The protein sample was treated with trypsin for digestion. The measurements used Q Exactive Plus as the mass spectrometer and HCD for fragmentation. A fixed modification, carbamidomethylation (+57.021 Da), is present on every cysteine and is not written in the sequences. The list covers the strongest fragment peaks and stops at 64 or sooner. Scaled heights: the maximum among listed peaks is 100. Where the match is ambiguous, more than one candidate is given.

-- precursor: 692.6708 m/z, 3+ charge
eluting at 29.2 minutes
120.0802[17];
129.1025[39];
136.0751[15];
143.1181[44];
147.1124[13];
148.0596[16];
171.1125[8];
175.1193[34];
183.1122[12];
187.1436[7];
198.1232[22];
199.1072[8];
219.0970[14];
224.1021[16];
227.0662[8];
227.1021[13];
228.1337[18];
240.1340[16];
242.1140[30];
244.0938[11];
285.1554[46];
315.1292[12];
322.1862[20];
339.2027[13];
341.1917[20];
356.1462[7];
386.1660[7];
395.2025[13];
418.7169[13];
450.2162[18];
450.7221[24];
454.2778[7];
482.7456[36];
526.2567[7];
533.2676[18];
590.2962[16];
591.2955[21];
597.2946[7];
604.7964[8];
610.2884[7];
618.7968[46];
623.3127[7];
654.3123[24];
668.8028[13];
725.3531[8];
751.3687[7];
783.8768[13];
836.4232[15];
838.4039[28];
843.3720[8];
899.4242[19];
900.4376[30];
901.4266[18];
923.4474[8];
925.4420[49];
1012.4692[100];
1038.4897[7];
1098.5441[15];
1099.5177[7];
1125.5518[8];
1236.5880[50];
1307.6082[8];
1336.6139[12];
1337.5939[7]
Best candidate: LNGVNEAAAPTDEEKAQYR (90%)
Molecular formula: C87H138N26O33 | Intensity explained: 26% | Bonds covered: 8 of 18 | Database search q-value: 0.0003
Fragment matches:
imm(Y): 136.08
y1+: 175.12
b2+: 228.13
internal-AAP: 240.13
b3+: 285.16
internal-NEA: 315.13
internal-NEAA: 386.17
b6-NH3+: 610.29
y10++: 618.80
y11++: 654.31
y13++: 725.35
b8-H2O+: 751.37
y7+: 923.45
y8+: 1038.49
y10+: 1236.59
y11+: 1307.61